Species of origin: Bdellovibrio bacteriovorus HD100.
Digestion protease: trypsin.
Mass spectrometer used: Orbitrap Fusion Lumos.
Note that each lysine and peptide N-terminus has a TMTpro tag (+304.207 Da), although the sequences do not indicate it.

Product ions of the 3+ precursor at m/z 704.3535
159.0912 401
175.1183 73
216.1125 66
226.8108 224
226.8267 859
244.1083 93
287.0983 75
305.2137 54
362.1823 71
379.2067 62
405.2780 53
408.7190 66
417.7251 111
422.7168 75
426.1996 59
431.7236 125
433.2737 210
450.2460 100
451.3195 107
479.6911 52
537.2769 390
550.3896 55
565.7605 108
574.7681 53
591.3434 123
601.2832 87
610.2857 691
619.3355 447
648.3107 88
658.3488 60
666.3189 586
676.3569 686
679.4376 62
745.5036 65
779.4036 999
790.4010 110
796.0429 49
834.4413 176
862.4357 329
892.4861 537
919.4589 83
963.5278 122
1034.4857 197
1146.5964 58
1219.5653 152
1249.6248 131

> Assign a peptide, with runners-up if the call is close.
QGEGWGDNAILESAGFR (confident)

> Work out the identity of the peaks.
  159.0912 imm(W)
  175.1183 y1
  216.1125 internal-GW-CO
  244.1083 internal-GW
  287.0983 internal-GDN
  305.2137 intact tag
  362.1823 y3-NH3
  379.2067 y3
  405.2780 a1
  433.2737 b1
  450.2460 y4
  537.2769 y5
  591.3434 a3
  619.3355 b3
  648.3107 y6-H2O
  658.3488 b4-H2O
  666.3189 y6
  676.3569 b4
  779.4036 y7
  834.4413 a5
  862.4357 b5
  892.4861 y8
  919.4589 b6
  963.5278 y9
  1034.4857 b7
  1219.5653 b9
  1249.6248 y12

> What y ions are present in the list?
y1, y3, y4, y5, y6, y7, y8, y9 and y12.

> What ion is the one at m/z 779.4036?
The signal at m/z 779.4036 is annotated y7: the last 7 residues (LESAGFR), charge 1+.

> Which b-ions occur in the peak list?
b1, b3, b4, b5, b6, b7 and b9.